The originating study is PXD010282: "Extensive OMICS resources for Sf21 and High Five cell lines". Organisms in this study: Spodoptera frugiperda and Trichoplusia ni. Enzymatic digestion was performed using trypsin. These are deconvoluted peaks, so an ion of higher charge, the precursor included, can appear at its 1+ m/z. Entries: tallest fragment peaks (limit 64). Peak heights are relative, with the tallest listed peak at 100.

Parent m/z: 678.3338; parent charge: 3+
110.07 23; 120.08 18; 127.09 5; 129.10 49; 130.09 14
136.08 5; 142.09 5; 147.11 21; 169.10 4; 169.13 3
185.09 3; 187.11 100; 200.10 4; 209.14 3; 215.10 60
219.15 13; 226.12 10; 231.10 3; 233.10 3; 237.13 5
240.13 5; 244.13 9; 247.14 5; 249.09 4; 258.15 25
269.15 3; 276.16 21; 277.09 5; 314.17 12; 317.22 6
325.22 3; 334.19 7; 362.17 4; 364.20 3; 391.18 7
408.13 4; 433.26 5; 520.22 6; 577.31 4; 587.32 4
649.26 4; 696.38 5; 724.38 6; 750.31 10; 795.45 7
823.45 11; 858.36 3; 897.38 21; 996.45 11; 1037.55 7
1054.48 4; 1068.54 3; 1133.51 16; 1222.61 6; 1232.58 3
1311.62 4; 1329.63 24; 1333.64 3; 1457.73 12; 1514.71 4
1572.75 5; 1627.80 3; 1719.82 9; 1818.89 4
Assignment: DVVFDKPVHVFTEEDEK
Certainty: confident, 99%
Modified residues: none | Formula: C92H137N21O31 | Calculated monoisotopic mass: 2031.9789 Da | Share of listed intensity explained: 80% | Cleavages seen: 15 of 16 | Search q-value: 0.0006
Marked peaks: 147.11 [y1]; 276.16 [y2]; 391.18 [y3]; 520.22 [y4]; 649.26 [y5]; 750.31 [y6]; 897.38 [y7]; 996.45 [y8]; 1133.51 [y9]; 1232.58 [y10]; 1329.63 [y11]; 1457.73 [y12]; 1572.75 [y13]; 1719.82 [y14]; 1818.89 [y15]; 215.10 [b2]; 314.17 [b3]; 1037.55 [b9]; 129.10 [y1-H2O]; 130.09 [y1-NH3]; 258.15 [y2-H2O]; 1311.62 [y11-H2O]; 187.11 [a2]; 209.14 [int. VH-CO]; 219.15 [int. VF-CO]; 231.10 [int. TE]; 237.13 [int. VH]; 244.13 [int. DK]; 247.14 [int. VF]; 325.22 [int. KPV]; 334.19 [int. PVH]; 362.17 [int. VFD]; 433.26 [int. PVHV]; 110.07 [imm H]; 120.08 [imm F]